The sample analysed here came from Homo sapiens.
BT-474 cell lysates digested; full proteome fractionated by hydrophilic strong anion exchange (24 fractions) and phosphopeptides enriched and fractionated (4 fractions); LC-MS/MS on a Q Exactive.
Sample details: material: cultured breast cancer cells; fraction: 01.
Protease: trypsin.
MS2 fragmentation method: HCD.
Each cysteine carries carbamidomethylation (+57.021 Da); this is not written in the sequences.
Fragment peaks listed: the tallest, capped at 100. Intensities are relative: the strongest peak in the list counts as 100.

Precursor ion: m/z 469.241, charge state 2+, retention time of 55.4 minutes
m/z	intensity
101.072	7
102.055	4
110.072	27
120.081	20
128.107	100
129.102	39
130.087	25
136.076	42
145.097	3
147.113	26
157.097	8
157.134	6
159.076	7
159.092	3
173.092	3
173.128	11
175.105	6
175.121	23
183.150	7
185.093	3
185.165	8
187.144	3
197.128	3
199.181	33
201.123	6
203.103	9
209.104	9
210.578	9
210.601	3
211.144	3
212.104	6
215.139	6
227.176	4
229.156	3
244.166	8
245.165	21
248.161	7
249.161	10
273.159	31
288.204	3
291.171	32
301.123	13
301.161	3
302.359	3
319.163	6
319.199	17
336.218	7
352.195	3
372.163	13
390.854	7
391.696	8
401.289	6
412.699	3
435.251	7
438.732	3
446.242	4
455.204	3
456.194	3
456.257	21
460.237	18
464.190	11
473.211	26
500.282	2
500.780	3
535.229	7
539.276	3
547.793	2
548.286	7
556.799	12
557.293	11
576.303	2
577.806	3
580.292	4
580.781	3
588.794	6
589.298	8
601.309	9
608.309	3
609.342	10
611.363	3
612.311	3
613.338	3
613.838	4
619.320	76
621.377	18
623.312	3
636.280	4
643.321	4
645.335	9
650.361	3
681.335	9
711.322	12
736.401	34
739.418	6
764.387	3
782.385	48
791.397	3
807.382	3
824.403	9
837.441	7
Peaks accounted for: 147.113 is y1, 248.161 is y2, 319.199 is y3, 456.257 is y4, 619.320 is y5, 782.385 is y6, 391.696 is y6^2, 319.163 is b2, 129.102 is y1-18, 130.087 is y1-17, 601.309 is y5-18, 301.161 is y5-18^2, 128.107 is a1, 291.171 is a2, 460.237 is precursor-18^2, 145.097 is int. AT-28, 173.092 is int. AT, 209.104 is int. HA, 535.229 is int. YYHA, 110.072 is H immonium, 136.076 is Y immonium
Candidate: [+42.0106]-LYYHATK - 99%
Calculated mass: 936.4705 Da; Protein: Serine/threonine-protein kinase TBK1 (TBK1, Q9UHD2); Residues: 590-596